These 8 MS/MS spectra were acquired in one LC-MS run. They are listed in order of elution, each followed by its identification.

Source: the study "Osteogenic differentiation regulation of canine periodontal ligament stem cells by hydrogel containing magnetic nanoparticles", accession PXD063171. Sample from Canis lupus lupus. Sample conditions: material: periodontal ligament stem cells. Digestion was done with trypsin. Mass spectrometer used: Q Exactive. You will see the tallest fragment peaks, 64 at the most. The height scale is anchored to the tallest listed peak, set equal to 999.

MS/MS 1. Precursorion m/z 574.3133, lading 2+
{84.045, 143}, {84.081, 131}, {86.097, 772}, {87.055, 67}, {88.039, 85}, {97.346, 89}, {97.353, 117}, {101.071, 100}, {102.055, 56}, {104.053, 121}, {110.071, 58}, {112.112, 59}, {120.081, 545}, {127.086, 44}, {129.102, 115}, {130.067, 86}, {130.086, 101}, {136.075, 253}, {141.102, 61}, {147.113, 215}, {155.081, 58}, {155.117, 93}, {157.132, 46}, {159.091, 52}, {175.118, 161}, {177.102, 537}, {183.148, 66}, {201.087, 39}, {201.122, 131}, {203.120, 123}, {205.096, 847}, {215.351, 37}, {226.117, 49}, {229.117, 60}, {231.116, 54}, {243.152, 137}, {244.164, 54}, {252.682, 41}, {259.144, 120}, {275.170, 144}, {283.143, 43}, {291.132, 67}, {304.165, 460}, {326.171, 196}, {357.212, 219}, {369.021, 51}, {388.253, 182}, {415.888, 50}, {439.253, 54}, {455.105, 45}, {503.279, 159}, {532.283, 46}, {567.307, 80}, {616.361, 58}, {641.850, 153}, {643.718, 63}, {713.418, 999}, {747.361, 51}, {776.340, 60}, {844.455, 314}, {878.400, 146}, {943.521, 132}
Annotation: 147.113 = y1 +K | 275.170 = y3 +GA | 388.253 = y4 +L | 503.279 = y5 +D | 616.361 = y6 +L | 713.418 = y7 +P | 357.212 = y7^2+ | 844.455 = y8 +M | 943.521 = y9 +V | 205.096 = b2 +GF | 304.165 = b3 +V | 129.102 = y1-H2O | 130.086 = y1-NH3 | 201.122 = y2-NH3 | 177.102 = a2 | 203.120 = int(VM-CO) | 229.117 = int(LD) | 231.116 = int(VM) | 326.171 = int(PLD) | 439.253 = int(PLDL) | 567.307 = int(PLDLGA) | 84.081 = K-NH3 immonium | 86.097 = L/I immonium | 88.039 = D immonium | 104.053 = M immonium | 120.081 = F immonium
Top candidate: GFVMPLDLGAK
Confidence: almost certain, 99%
Close rivals: none
Intensity explained: 70%; Bonds covered: 8 of 10; Neutral mass: 1146.612 Da; Residues the ladder does not order: G1-F2, G9-A10

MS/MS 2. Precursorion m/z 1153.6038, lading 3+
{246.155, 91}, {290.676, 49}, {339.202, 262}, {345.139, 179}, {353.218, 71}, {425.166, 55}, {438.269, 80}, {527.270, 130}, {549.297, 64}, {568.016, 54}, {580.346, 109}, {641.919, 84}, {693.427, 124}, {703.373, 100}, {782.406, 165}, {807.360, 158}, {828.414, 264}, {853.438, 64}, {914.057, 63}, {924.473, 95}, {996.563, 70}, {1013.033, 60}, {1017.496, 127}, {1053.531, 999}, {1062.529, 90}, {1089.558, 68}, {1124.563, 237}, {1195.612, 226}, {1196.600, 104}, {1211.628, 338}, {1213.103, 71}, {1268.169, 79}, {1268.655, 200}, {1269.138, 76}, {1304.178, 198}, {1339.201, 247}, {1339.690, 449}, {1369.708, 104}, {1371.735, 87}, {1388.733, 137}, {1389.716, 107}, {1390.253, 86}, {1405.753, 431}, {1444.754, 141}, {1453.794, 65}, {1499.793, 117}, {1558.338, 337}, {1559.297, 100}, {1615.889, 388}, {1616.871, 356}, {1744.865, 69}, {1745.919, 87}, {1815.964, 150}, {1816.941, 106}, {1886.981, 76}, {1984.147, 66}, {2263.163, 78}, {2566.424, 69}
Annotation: 246.155 = y2 +AR | 828.414 = y8 | 1053.531 = y11 +PGA | 527.270 = y11^2+ | 1124.563 = y12 +A | 1195.612 = y13 +A | 1405.753 = y15 +PL | 703.373 = y15^2+ | 1615.889 = y17 +PL | 1815.964 = y19 +AE | 1886.981 = y20 +A | 1211.628 = y25^2+ | 1268.169 = y26^2+ +L | 1339.201 = y28^2+ +AA | 1388.733 = y29^2+ +V | 345.139 = b3 +SQE | 782.406 = b7 | 853.438 = b8 +A | 924.473 = b9 +A | 1089.558 = y23-H2O^2+ | 425.166 = b4-NH3 | 339.202 = int(PIQ) | 353.218 = int(AALP) | 438.269 = int(PIQV) | 580.346 = int(PIQVAA)
Top candidate: SQEPIQVAALPEATHAAEPLPLAAPGAPTSPAEAR
Confidence: highly likely, 90%
Close rivals: none
Intensity explained: 56%; Bonds covered: 15 of 34; Neutral mass: 3457.790 Da; Residues the ladder does not order: S1-E3, P4-Q6, P11-H15, A17-E18, P19-L20, P21-L22, P25-A27, P28-E33, A34-R35

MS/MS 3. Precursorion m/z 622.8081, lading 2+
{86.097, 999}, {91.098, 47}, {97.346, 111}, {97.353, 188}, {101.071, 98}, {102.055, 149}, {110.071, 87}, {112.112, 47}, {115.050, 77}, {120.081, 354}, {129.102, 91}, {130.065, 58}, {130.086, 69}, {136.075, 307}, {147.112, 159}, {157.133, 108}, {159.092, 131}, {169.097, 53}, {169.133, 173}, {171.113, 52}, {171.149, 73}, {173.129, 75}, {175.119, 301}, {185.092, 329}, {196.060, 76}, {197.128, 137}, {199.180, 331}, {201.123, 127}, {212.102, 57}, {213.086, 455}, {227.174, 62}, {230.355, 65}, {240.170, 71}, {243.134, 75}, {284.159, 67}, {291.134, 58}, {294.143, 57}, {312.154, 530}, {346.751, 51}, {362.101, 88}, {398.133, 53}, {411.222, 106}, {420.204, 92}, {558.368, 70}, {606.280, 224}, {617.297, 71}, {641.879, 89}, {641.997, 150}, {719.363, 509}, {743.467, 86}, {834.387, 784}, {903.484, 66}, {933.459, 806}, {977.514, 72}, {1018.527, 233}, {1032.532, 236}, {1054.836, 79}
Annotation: 175.119 = y1 +R | 420.204 = y3 +NM | 606.280 = y4 +W | 719.363 = y5 +L | 834.387 = y6 +D | 933.459 = y7 +V | 1032.532 = y8 +V | 213.086 = b2 +DP | 312.154 = b3 +V | 411.222 = b4 +V | 294.143 = b3-H2O | 185.092 = a2 | 284.159 = a3 | 169.133 = int(PV-CO) | 197.128 = int(PV) | 86.097 = L/I immonium | 159.092 = W immonium
Top candidate: DPVVDLWNMR
Confidence: almost certain, 99%
Close rivals: none
Intensity explained: 58%; Bonds covered: 7 of 9; Neutral mass: 1243.602 Da; Residues the ladder does not order: D1-P2, N8-M9

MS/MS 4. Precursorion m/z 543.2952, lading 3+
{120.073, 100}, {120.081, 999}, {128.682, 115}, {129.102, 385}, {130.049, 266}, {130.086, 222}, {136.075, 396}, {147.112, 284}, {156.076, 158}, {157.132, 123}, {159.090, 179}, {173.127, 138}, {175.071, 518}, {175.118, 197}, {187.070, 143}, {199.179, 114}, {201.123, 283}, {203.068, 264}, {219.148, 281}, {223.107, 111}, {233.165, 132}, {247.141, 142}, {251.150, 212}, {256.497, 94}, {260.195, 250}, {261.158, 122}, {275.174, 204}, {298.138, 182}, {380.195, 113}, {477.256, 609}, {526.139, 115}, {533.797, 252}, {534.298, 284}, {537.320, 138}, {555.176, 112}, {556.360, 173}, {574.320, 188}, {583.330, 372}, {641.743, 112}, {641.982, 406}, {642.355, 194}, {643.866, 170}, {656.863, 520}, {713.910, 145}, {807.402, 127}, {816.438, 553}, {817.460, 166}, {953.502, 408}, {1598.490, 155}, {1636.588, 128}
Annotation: 147.112 = y1 +K | 260.195 = y2 +L | 574.320 = y5 +GEQ | 816.438 = y7 +EL | 953.502 = y8 +H | 477.256 = y8^2+ | 533.797 = y9^2+ +L | 583.330 = y10^2+ +V | 656.863 = y11^2+ +F | 203.068 = b2 +DS | 129.102 = y1-H2O | 130.086 = y1-NH3 | 298.138 = b3-H2O | 175.071 = a2 | 173.127 = int(SL-CO) | 187.070 = int(GE) | 201.123 = int(SL) | 233.165 = int(LF-CO) | 251.150 = int(LH) | 261.158 = int(LF) | 120.081 = F immonium | 534.298 = y9^2+ isotope
Top candidate: DSLFVLHELGEQLK
Confidence: almost certain, 99%
Close rivals: none
Intensity explained: 61%; Bonds covered: 9 of 13; Neutral mass: 1626.864 Da; Residues the ladder does not order: D1-S2, E8-L9, G10-Q12

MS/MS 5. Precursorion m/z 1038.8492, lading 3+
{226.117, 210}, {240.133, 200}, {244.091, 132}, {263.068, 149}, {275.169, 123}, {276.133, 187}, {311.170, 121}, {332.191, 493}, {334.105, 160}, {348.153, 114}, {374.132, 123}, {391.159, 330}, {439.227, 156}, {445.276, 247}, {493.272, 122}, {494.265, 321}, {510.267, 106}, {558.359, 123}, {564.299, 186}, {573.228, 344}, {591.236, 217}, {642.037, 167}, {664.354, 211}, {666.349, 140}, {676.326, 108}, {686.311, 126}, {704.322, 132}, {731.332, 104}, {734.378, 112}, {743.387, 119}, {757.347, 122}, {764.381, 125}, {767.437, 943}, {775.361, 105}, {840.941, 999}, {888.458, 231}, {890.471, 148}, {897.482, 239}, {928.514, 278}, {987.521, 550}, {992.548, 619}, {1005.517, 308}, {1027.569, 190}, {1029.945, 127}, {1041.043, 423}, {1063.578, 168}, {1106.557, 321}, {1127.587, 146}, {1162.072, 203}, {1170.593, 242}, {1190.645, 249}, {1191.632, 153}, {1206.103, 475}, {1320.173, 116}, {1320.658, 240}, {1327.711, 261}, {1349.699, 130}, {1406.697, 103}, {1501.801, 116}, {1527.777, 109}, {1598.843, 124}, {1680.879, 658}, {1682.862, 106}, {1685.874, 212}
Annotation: 275.169 = y2 +QK | 332.191 = y3 +G | 445.276 = y4 +I | 558.359 = y5 +L | 928.514 = y10 | 1027.569 = y11 +V | 1190.645 = y12 +Y | 1327.711 = y13 +H | 664.354 = y13^2+ | 1680.879 = y17 | 840.941 = y17^2+ | 897.482 = y18^2+ +L | 1005.517 = y20^2+ +SE | 1041.043 = y21^2+ +A | 1106.557 = y22^2+ +M | 1170.593 = y23^2+ +Q | 1206.103 = y24^2+ +A | 1320.173 = y26^2+ +DI | 348.153 = b3 +EAF | 591.236 = b5 +QD | 704.322 = b6 +I | 775.361 = b7 +A | 1162.072 = y23-NH3^2+ | 573.228 = b5-H2O | 686.311 = b6-H2O | 757.347 = b7-H2O | 676.326 = a6 | 226.117 = int(PGA) | 244.091 = int(QD) | 276.133 = int(FQ) | 391.159 = int(FQD)
Top candidate: EAFQDIAQMASELPGAQHYVGGNAALIGQK
Confidence: almost certain, 99%
Close rivals: none
Intensity explained: 56%; Bonds covered: 18 of 29; Neutral mass: 3113.526 Da; Residues the ladder does not order: E1-F3, S11-E12, P14-Q17, G21-A25, Q29-K30

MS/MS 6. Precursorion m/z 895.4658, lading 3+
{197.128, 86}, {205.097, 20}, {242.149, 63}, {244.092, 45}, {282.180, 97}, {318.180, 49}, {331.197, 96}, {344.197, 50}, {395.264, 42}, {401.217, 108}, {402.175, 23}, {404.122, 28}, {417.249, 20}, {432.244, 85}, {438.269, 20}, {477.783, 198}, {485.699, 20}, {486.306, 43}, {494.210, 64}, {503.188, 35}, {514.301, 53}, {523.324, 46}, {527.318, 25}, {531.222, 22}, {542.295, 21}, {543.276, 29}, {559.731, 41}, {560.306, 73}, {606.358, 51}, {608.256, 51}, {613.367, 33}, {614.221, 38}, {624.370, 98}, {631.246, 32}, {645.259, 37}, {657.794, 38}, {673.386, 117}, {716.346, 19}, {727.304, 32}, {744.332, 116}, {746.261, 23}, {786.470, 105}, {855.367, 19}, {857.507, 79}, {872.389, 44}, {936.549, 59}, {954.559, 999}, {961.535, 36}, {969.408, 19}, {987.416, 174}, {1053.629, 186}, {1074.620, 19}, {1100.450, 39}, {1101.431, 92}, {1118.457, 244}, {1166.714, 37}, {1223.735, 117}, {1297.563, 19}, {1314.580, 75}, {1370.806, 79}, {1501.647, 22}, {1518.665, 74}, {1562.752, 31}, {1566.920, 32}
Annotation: 331.197 = y3 +PSK | 432.244 = y4 +T | 560.306 = y5 +Q | 673.386 = y6 +I | 786.470 = y7 +I | 857.507 = y8 +A | 954.559 = y9 +P | 477.783 = y9^2+ | 1053.629 = y10 +V | 527.318 = y10^2+ | 1166.714 = y11 +I | 1223.735 = y12 +G | 1370.806 = y13 +F | 1566.920 = y15 +PV | 242.149 = b2 +LQ | 402.175 = b3 +C(cam) | 531.222 = b4 +E | 645.259 = b5 +N | 744.332 = b6 +V | 872.389 = b7 +Q | 987.416 = b8 +D | 1118.457 = b9 +M | 1314.580 = b11 +PV | 1518.665 = b13 +FG | 542.295 = y5-H2O | 543.276 = y5-NH3 | 936.549 = y9-H2O | 727.304 = b6-NH3 | 855.367 = b7-NH3 | 969.408 = b8-H2O | 1100.450 = b9-H2O | 1101.431 = b9-NH3 | 1297.563 = b11-NH3 | 1501.647 = b13-NH3 | 197.128 = int(PV) | 205.097 = int(FG) | 244.092 = int(EN) | 282.180 = int(PAI) | 318.180 = int(FGI) | 344.197 = int(PVF) | 395.264 = int(PAII) | 401.217 = int(PVFG) | 404.122 = int(C(cam)EN) | 417.249 = int(VFGI) | 503.188 = int(C(cam)ENV) | 514.301 = int(PVFGI) | 523.324 = int(PAIIQ) | 613.367 = int(PVFGIV) | 624.370 = int(PAIIQT)
Top candidate: LQC(cam)ENVQDMPVFGIVPAIIQTPSK
Confidence: almost certain, 99%
Close rivals: none
Intensity explained: 89%; Bonds covered: 19 of 23; Neutral mass: 2683.376 Da; Residues the ladder does not order: L1-Q2, P10-V11, P22-K24

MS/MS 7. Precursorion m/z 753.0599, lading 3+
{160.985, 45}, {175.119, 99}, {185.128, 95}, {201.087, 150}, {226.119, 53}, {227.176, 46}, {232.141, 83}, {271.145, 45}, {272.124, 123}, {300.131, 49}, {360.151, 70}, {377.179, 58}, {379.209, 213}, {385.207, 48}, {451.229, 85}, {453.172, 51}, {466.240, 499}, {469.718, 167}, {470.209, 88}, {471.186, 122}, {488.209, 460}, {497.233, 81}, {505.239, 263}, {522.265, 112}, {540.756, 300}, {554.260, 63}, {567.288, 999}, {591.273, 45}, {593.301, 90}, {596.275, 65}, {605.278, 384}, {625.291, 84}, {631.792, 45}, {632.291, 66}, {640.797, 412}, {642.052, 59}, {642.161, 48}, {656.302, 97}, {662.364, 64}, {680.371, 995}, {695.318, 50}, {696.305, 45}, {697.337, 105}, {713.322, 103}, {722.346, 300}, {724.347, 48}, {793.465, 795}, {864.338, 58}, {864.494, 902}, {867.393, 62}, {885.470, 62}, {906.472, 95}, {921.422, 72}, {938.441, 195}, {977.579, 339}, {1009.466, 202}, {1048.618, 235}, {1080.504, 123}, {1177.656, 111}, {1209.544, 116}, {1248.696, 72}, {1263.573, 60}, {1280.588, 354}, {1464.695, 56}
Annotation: 175.119 = y1 +R | 232.141 = y2 +G | 379.209 = y3 +F | 466.240 = y4 +S | 567.288 = y5 +T | 680.371 = y6 +L | 793.465 = y7 +L | 864.494 = y8 +A | 977.579 = y9 +L | 1048.618 = y10 +A | 1177.656 = y11 +E | 1248.696 = y12 +A | 885.470 = y19^2+ | 360.151 = b4 | 488.209 = b5 +Q | 656.302 = b7 +PA | 713.322 = b8 +G | 867.393 = b10 +PG | 938.441 = b11 +A | 1009.466 = b12 +A | 1080.504 = b13 +A | 1209.544 = b14 +E | 1280.588 = b15 +A | 1464.695 = b17 +LA | 662.364 = y6-H2O | 471.186 = b5-NH3 | 695.318 = b8-H2O | 1263.573 = b15-NH3 | 185.128 = int(AL) | 201.087 = int(AE) | 226.119 = int(QP) | 227.176 = int(LL) | 272.124 = int(AAE) | 300.131 = int(GNQ) | 385.207 = int(AEAL) | 451.229 = int(PAGPGA) | 497.233 = int(PGAAAE)
Top candidate: TSGNQPAGPGAAAEALALLTSFGR
Confidence: almost certain, 99%
Close rivals: none
Intensity explained: 72%; Bonds covered: 18 of 23; Neutral mass: 2256.158 Da; Residues the ladder does not order: T1-N4, P6-A7, P9-G10

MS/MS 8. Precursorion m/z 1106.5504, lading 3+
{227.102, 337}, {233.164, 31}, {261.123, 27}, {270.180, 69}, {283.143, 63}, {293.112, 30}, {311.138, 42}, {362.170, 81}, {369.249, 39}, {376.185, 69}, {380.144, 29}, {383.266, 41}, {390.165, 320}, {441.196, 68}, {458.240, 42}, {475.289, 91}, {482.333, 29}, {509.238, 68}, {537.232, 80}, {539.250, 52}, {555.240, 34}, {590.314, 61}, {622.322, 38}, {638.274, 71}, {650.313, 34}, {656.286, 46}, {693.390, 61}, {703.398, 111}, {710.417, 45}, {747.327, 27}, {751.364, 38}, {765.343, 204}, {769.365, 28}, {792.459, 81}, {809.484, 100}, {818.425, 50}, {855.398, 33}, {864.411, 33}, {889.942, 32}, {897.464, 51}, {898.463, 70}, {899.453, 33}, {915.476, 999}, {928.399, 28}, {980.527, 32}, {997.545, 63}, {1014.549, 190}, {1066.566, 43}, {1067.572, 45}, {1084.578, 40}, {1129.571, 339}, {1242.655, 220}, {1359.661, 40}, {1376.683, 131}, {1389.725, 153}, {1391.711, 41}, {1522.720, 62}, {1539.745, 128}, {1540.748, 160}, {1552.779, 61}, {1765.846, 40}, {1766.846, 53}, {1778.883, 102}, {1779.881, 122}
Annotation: 475.289 = y4 | 590.314 = y5 +D | 703.398 = y6 +L | 818.425 = y7 +D | 915.476 = y8 +P | 458.240 = y8^2+ | 1014.549 = y9 +V | 1129.571 = y10 +D | 1242.655 = y11 +L | 1389.725 = y12 +F | 1552.779 = y13 +Y | 1778.883 = y15 +PE | 889.942 = y15^2+ | 270.180 = b3 +IGV | 383.266 = b4 +L | 482.333 = b5 +V | 710.417 = b7 +NN | 809.484 = b8 +V | 997.545 = b10 +GM | 1084.578 = b11 +S | 1376.683 = b13 +YE | 1539.745 = b14 +Y | 1765.846 = b16 +PE | 897.464 = y8-H2O | 693.390 = b7-NH3 | 792.459 = b8-NH3 | 980.527 = b10-NH3 | 1066.566 = b11-H2O | 1359.661 = b13-NH3 | 1522.720 = b14-NH3 | 227.102 = int(PE) | 261.123 = int(YP) | 283.143 = int(YF-CO) | 293.112 = int(YE) | 311.138 = int(YF) | 369.249 = int(GVLV) | 376.185 = int(FLD) | 380.144 = int(SYE) | 390.165 = int(EYP) | 441.196 = int(PDLD) | 537.232 = int(PEYF) | 539.250 = int(YFLD) | 555.240 = int(PDLDN) | 650.313 = int(PEYFL) | 656.286 = int(PDLDNT) | 765.343 = int(PEYFLD) | 1067.572 = b11-H2O isotope | 1540.748 = b14 isotope | 1766.846 = b16 isotope | 1779.881 = y15 isotope
Top candidate: IGVLVNNVGMSYEYPEYFLDVPDLDNTIK
Confidence: almost certain, 99%
Close rivals: none
Intensity explained: 90%; Bonds covered: 19 of 28; Neutral mass: 3316.629 Da; Residues the ladder does not order: I1-V3, G9-M10, Y12-E13, P15-E16, N26-K29